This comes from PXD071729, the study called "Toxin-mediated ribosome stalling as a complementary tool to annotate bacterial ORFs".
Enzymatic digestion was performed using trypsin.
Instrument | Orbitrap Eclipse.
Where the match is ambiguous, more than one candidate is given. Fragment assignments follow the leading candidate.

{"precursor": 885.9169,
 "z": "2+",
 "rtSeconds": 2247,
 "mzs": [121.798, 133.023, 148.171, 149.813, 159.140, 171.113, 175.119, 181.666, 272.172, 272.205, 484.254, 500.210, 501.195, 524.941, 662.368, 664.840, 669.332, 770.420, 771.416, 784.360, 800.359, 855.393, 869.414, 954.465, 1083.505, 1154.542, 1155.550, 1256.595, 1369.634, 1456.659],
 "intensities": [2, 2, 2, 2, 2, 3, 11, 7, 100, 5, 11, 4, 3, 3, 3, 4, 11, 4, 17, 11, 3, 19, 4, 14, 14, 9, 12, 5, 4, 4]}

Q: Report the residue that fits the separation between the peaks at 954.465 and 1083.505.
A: The match is glutamate (E): gap 129.040, residue mass 129.043.

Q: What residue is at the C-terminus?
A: Arginine [R].

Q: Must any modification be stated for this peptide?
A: None to report.

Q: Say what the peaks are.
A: y1 +R 175.12, y2 +P 272.17, y4 +PD 484.25, y6 +GQ 669.33, y7 +D 784.36, y8 +A 855.39, y9 +V 954.47, y10 +E 1083.51, y11 +A 1154.54, y13 +NT 1369.63, y14 +S 1456.66, b2 +VA 171.11, y11 iso1 1155.55

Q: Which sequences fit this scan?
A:
  VASGSNTAEVADGQPDPR (prob. 99%)

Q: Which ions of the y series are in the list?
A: y1, y2, y4, y6, y7, y8, y9, y10, y11, y13 and y14.

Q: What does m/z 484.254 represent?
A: The peak at m/z 484.254 is assigned to y4, which represents the last 4 residues (PDPR), charge 1+.